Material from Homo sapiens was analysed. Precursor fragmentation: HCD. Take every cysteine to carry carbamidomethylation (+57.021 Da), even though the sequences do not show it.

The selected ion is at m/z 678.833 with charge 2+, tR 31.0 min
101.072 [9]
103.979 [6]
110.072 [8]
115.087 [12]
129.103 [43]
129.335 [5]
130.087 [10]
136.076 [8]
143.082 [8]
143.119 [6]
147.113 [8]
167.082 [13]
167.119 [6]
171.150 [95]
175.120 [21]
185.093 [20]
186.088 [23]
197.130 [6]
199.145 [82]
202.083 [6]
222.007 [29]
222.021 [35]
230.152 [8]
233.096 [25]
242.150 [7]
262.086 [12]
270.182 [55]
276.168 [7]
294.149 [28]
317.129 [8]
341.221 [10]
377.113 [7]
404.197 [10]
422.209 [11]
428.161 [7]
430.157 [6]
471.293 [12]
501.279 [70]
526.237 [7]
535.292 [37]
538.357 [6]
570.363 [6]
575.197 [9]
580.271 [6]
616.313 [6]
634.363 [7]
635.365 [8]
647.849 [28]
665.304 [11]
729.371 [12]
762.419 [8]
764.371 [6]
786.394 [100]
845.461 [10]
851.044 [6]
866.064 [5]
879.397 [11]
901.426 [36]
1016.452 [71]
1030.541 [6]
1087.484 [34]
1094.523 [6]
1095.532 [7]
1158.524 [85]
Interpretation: VVAAN(deam)DGPMPQTR
Est. probability: 99%
Calculated monoisotopic mass: 1355.6503 Da | Taxon: Homo sapiens | Order taken from the database: P8-M9, P10-Q11
Annotation:
y7	786.394
a2	171.150
y11	1158.524
b2	199.145
y9	1016.452
y4	501.279
b3	270.182
y8	901.426
y10	1087.484
y1	175.120
y6	729.371
int. AA-CO	115.087
b4	341.221
imm(Q)	101.072
int. AA	143.082
int. VAA	242.150
y2	276.168